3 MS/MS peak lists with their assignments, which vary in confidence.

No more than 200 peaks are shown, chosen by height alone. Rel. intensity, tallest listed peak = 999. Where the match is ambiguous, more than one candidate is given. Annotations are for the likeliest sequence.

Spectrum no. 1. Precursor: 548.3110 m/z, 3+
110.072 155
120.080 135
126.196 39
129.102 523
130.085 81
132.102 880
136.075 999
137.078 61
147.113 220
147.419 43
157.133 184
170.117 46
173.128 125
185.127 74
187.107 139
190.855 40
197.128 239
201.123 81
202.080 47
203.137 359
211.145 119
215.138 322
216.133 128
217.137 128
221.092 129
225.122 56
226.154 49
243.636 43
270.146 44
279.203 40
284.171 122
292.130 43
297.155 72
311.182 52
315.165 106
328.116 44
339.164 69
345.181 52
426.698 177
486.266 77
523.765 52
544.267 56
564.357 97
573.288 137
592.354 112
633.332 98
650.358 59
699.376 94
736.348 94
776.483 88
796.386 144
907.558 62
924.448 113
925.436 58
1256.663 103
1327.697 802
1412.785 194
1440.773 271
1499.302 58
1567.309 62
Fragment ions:
136.075 → imm(Y)
132.102 → y1
1327.697 → b12
203.137 → y2
1440.773 → b13
1412.785 → a13
573.288 → b5
216.133 → b2
211.145 → int(PL)
592.354 → int(PGRPLA)
1256.663 → b11
736.348 → b6
185.127 → y2-H2O
907.558 → y9
137.078 → imm(Y) iso1
523.765 → b9 2+
311.182 → int(PGR)
345.181 → b3
Rank 1: KSEEVYPGRPLAIAL
Probability correct: 99%

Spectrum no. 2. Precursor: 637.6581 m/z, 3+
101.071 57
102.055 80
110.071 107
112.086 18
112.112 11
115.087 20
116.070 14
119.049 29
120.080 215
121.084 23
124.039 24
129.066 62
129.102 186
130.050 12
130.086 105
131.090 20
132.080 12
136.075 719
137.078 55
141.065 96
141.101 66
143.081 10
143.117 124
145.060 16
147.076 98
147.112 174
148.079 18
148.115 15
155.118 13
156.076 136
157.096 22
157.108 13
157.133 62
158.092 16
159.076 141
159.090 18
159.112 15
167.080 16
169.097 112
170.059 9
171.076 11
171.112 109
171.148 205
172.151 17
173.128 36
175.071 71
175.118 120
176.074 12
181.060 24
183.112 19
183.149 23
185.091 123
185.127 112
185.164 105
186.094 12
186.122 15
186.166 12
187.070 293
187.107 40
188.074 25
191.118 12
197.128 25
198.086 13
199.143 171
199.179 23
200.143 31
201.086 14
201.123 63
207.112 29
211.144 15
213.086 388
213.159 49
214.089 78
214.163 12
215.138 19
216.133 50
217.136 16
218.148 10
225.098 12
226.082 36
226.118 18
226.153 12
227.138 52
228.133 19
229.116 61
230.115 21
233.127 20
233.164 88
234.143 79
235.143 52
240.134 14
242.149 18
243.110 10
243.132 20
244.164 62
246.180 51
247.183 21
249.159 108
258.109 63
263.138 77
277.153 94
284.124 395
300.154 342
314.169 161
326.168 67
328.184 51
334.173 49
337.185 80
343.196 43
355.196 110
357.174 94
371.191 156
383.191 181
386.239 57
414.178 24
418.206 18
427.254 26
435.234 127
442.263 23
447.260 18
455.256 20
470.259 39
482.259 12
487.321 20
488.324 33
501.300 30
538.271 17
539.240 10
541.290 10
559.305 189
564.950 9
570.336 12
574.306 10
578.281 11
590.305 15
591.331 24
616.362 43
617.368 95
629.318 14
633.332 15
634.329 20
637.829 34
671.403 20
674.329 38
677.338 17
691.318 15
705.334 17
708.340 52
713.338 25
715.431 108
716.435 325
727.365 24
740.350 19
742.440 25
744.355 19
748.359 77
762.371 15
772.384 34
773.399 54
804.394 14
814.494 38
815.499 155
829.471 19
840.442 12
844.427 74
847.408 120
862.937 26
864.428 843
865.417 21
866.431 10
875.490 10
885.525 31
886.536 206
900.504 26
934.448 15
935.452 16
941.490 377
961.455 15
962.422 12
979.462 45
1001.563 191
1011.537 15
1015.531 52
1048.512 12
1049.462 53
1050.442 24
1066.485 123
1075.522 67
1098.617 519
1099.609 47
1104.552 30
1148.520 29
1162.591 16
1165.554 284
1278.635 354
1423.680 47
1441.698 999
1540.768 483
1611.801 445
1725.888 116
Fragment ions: -
Rank 1: none found

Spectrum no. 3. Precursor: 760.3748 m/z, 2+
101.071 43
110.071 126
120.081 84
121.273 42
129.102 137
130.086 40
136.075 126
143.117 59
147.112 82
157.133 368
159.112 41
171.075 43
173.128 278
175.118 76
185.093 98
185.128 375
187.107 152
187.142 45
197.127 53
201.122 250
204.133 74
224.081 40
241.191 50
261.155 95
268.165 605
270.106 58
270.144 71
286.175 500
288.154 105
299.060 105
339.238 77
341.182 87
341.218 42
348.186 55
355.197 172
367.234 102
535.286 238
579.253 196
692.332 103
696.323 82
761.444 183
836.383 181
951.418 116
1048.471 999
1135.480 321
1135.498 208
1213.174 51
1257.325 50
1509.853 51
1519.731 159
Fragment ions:
1048.471 → y11
268.165 → b3-H2O
286.175 → b3
185.128 → b2
157.133 → a2
173.128 → int(TV-CO)
201.122 → int(TV)
1135.498 → y12
579.253 → y6
836.383 → y9
1519.731 → p
187.107 → y2-NH3
129.102 → y1-H2O
951.418 → y10
288.154 → int(TVS)
692.332 → y7
367.234 → b4-H2O
185.093 → int(SP)
261.155 → y3
147.112 → y1
204.133 → y2
270.144 → int(TVS-H2O)
270.106 → int(PDG)
348.186 → y4
130.086 → y1-NH3
Rank 1: ALTVSPDGSLC[+57.0215]ASGGK
Probability correct: 99%

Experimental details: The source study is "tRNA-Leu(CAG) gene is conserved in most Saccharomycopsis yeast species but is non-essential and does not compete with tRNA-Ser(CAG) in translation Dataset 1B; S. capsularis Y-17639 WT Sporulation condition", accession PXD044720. The specimen is from Saccharomycopsis capsularis. The study asks whether the conserved tRNA-Leu(CAG) gene in Saccharomycopsis yeasts contributes to translation of CUG codons as leucine, particularly in sporulation genes. This dataset holds proteomic peak lists from wild-type S. capsularis grown under sporulation conditions, used to detect the amino acid at CUG codon sites. Digested with trypsin. Instrument used: Q Exactive. Fragments with a clear isotope pattern were recalculated as singly charged ions.